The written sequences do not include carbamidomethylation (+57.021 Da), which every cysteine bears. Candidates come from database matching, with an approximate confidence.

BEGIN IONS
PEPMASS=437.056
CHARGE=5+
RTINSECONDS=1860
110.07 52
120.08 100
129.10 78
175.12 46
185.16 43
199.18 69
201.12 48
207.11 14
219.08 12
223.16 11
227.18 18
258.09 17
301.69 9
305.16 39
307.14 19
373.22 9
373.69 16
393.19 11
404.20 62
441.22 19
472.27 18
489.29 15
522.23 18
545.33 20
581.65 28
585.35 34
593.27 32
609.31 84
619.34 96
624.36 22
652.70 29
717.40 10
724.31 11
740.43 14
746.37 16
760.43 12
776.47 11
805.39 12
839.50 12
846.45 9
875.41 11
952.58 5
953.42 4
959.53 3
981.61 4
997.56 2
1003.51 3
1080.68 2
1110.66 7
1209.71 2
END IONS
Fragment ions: {"110.07": "imm(H)", "175.12": "y1", "199.18": "a2", "227.18": "b2", "305.16": "y5(2+)", "373.69": "y6(2+)", "441.22": "y3", "581.65": "y14(3+)", "609.31": "y5", "619.34": "y15(3+)", "746.37": "y6", "875.41": "y7", "1003.51": "y8"}
Peptide matches:
  LIVLDRLIELKEHPAHER	0.99
Modifications: none
Molecular formula: C98H165N29O27
Monoisotopic mass: 2180.2430 Da
Explained intensity: 40%
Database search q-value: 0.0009
Protein: Coatomer subunit beta (COPB1, P53618)
Position in protein: 299-316
Protein's organism: Homo sapiens
Stretches of unproven order: D5-L10, P14-A15, H16-E17

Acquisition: Derived from Homo sapiens. TurboID streptavidin pull-down gel bands; reduction, alkylation, in-gel trypsin digestion. Proteolysis: trypsin. Which fragmentation method? HCD.